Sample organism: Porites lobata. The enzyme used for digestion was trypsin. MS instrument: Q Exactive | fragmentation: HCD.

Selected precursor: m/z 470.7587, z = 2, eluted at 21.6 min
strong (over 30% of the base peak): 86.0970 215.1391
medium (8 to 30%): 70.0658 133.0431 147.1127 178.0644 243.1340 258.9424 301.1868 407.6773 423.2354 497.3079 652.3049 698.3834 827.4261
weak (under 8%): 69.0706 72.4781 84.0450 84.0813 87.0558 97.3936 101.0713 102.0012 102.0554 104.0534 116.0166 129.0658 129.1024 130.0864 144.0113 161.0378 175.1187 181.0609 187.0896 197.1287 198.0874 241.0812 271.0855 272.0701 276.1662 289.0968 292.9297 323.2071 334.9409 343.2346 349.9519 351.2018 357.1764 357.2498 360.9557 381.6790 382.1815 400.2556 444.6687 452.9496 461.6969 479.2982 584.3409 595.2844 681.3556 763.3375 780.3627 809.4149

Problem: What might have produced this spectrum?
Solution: {"IENSPGPVK": 0.99}

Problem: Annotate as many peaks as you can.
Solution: 86.0970 imm L/I, 215.1391 a2+, 698.3834 y7+, 243.1340 b2+, 497.3079 y5+, 827.4261 y8+, 147.1127 y1+, 70.0658 imm P, 129.1024 y1-H2O+, 584.3409 y6+, 84.0450 imm E-H2O, 130.0864 y1-NH3+, 102.0554 imm E, 400.2556 y4+, 84.0813 imm K-NH3, 351.2018 internal-PGPV, 681.3556 y7-NH3+, 197.1287 internal-PV, 343.2346 y3+, 357.1764 b3+, 87.0558 imm N, 809.4149 y8-H2O+

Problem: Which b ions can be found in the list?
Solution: b2 and b3.